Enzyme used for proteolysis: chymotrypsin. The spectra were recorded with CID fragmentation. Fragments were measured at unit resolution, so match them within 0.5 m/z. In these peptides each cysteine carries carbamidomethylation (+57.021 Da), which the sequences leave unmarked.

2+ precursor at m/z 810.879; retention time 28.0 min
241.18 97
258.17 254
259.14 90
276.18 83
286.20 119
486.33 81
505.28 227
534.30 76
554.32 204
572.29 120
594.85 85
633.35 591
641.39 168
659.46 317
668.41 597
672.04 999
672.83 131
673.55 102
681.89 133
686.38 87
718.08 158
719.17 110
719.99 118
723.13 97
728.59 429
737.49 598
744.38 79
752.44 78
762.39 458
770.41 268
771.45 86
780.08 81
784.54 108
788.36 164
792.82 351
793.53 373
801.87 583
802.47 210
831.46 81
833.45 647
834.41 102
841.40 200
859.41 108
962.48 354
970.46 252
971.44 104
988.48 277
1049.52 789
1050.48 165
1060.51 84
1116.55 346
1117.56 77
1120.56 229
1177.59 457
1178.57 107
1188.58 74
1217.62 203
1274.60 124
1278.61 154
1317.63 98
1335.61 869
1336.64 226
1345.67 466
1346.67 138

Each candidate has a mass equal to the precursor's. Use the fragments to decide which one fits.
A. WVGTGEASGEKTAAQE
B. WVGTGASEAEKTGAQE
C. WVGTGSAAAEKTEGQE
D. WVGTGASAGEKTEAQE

Selected: B, WVGTGASEAEKTGAQE. Series b and y, matched ions: 14 for A, 25 for B, 14 for C and 17 for D.

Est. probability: 99%
Labelled peaks:
a2 or y2-H2O 258.17
y2 276.18
b2 286.20
y5 505.28
b6-H2O 554.32
b6 572.29
y6 633.35
b7-H2O 641.39
b7 659.46
y14++ 668.41
b14++ 673.55
y15++ 718.08
b15++ 737.49
y7-H2O 744.38
y7 762.39
b8-H2O 770.41
b8-H2O 13C 771.45
b8 788.36
parent-H2O++ 801.87
a9 831.46
y8 833.45
y8 13C 834.41
b9-H2O 841.40
b9 859.41
y9 962.48
b10-H2O 970.46
b10-H2O 13C 971.44
b10 988.48
y10 1049.52
y10 13C 1050.48
b11 1116.55
b11 13C 1117.56
y11 1120.56
y12 1177.59
y12 13C 1178.57
b12 1217.62
b13 1274.60
y13 1278.61
y14-H2O 1317.63
y14 1335.61
y14 13C 1336.64
b14 1345.67
b14 13C 1346.67